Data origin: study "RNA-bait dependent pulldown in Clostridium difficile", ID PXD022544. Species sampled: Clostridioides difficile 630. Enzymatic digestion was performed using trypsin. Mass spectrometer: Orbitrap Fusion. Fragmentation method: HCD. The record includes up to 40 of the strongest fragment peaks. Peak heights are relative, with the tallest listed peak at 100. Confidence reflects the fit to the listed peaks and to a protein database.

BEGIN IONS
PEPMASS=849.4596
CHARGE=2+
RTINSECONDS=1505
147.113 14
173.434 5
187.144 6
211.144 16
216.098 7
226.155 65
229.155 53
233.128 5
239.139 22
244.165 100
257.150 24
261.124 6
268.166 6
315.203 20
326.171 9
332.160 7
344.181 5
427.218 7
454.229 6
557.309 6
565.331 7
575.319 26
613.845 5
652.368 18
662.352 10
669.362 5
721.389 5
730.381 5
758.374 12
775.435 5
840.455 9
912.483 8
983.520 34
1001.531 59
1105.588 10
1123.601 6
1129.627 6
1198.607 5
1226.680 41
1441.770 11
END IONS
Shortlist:
1) (+42.01)-TISQPKPELSPYAPK	high, 90%
Mods: acetylation on the N-terminus | Precursor mass error: +0.6 ppm | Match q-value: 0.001 | From protein: Polyribonucleotide nucleotidyltransferase (pnp, Q18BI4) | Order not shown by the fragments: T1-I2, P7-E8, P11-Y12
Ion assignments: y1 at 147.113 | int(SQ) at 216.098 | y2-H2O at 226.155 | a2 at 229.155 | int(PY-CO) at 233.128 | b2-H2O at 239.139 | y2 at 244.165 | b2 at 257.150 | int(PY) at 261.124 | y3 at 315.203 | b3-H2O at 326.171 | int(PYA) at 332.160 | b3 at 344.181 | int(PELS) at 427.218 | b4-H2O at 454.229 | int(PKPEL) at 565.331 | y5 at 575.319 | y11++ at 613.845 | int(PKPELS) at 652.368 | y6 at 662.352 | y12-NH3++ at 669.362 | y13++ at 721.389 | y7 at 775.435 | p-H2O++ at 840.455 | y9-H2O at 983.520 | y9 at 1001.531 | b10-H2O at 1105.588 | b10 at 1123.601 | y10 at 1129.627 | y11 at 1226.680 | y13 at 1441.770